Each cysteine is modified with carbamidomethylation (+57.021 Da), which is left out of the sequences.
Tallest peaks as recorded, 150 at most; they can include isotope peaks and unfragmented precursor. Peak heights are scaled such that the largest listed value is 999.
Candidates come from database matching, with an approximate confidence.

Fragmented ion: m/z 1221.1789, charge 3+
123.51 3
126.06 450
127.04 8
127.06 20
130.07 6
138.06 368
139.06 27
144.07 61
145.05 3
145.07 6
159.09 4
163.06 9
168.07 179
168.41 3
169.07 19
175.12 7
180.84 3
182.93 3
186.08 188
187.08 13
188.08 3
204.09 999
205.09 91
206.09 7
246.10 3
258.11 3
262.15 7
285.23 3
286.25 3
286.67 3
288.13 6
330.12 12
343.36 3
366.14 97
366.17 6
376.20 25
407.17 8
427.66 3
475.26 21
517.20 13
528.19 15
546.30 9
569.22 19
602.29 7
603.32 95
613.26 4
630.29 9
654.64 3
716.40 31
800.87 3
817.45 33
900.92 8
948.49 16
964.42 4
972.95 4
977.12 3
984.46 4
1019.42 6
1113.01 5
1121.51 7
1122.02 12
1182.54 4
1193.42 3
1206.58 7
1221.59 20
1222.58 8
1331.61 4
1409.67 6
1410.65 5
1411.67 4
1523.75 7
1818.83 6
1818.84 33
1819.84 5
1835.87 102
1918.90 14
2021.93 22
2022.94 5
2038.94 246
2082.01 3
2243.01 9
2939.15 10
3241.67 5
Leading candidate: WTNDLGSN(+1825.66)MTIGAVNSR (confidence 90%)
Modifications: an N-glycan of composition HexNAc5Hex5 on N8; Elemental formula: C146H237N29O77S; Mass error: -2.5 ppm; Share of listed intensity explained: 75%; Bond coverage: 7 of 16; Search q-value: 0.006; Source protein: Avidin (AVD, P02701); Position in protein: 34-50; Observed mass: 3660.515 Da
Ions assigned:
mz,ion
204.09,HexNAc
138.06,HexNAc fragment
2038.94,Y1
186.08,HexNAc-H2O
168.07,HexNAc-2H2O
1835.87,Y0
366.14,HexHexNAc
603.32,y6
205.09,HexNAc+i
144.07,HexNAc fragment
817.45,y8
716.40,y7
139.06,HexNAc fragment+i
376.20,y3
475.26,y4
169.07,HexNAc-2H2O+i
948.49,y9
528.19,Hex2HexNAc
517.20,b4
187.08,HexNAc-H2O+i
145.07,HexNAc fragment+i
188.08,HexNAc-H2O+2i

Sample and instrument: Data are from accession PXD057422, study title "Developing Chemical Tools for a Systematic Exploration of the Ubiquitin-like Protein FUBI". The biological source of the sample is Homo sapiens. Sample conditions: strain: HEK293T; material: cell lysate pulldown; extract: neutravidin affinity pulldown. Cleaved with trypsin. The experiment used Orbitrap Exploris 480 as its mass spectrometer. Multiply charged fragments may be listed at their singly charged m/z, since the data were charge-deconvoluted.